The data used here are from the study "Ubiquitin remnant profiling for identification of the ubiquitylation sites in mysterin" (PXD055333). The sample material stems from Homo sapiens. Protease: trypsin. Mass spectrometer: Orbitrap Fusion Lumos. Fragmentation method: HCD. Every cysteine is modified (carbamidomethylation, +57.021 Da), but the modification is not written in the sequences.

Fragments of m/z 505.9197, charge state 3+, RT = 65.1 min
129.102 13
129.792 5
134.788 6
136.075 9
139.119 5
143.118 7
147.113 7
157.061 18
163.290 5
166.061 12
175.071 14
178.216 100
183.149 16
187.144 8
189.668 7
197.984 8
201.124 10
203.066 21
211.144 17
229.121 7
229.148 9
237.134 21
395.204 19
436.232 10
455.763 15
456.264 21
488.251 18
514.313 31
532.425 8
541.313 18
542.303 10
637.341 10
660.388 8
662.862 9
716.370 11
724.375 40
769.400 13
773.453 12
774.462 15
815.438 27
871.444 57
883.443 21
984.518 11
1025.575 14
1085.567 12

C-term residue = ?
Residue: arginine (R).

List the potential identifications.
SDVETIFSK[+114.0429]YGR, firm

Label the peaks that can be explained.
Imm-Y 136.08 | a2 175.07 | b2 203.07 | y3 395.20 | y6(2+) 436.23 | y4 637.34 | y5 724.38 | y6 871.44 | y7 984.52 | y8 1085.57

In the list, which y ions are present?
y3, y4, y5, y6, y7 and y8.

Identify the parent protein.
RNA-binding protein Raly (RALY, Q9UKM9), residues 36 to 47.